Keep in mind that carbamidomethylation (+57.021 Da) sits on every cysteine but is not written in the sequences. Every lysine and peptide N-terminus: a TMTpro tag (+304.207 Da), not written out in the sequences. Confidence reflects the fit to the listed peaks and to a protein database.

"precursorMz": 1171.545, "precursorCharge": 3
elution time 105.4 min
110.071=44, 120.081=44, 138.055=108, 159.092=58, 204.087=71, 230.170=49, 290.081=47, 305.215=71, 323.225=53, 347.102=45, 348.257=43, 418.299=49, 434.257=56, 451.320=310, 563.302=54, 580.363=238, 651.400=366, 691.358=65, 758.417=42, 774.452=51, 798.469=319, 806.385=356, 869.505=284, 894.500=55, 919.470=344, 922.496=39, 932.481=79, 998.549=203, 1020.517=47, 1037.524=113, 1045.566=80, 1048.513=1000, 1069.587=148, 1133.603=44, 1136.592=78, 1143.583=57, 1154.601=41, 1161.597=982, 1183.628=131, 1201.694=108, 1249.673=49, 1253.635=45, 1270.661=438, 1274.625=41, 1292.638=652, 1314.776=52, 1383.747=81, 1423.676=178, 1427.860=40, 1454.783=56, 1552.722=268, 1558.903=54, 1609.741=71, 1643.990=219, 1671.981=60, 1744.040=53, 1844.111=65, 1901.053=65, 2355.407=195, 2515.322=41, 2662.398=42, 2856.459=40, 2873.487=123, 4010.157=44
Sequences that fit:
* EEQDIEIMMEGCECAISNAEAFAEK (firm)
Elemental formula: C134[13C]14H236N32[15N]4O53S4
Monoisotopic mass: 3511.6112 Da
Intensity explained: 75%
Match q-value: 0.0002
Species: Rattus norvegicus
Measured neutral mass: 3511.613 Da
Order not shown by the fragments: C12-C14
Peak labels:
- immonium F, 120.081
- internal CE, 290.081
- cleaved tag, 305.215
- internal EGC, 347.102
- b_1, 434.257
- y_1, 451.320
- b_2, 563.302
- y_2, 580.363
- y_3, 651.400
- b_3, 691.358
- y_4, 798.469
- b_4, 806.385
- y_5, 869.505
- b_5, 919.470
- y_6, 998.549
- a_6, 1020.517
- b_6, 1048.513
- y_7, 1069.587
- a_7, 1133.603
- b_7-H2O, 1143.583
- b_7, 1161.597
- y_8, 1183.628
- y_9-NH3, 1253.635
- y_9, 1270.661
- b_8-H2O, 1274.625
- b_8, 1292.638
- y_10, 1383.747
- b_9, 1423.676
- y_11, 1454.783
- b_10, 1552.722
- b_11, 1609.741

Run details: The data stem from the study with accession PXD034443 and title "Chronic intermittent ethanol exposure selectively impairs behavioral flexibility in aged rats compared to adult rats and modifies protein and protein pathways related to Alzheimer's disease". The sample comes from Rattus norvegicus. Experimental condition: material: hippocampus; time: young adult (8 weeks old at start); tmt mix: ethanol gavage and water gavage rats; fraction: 9. Enzyme: trypsin. Mass spectrometer: Q Exactive HF.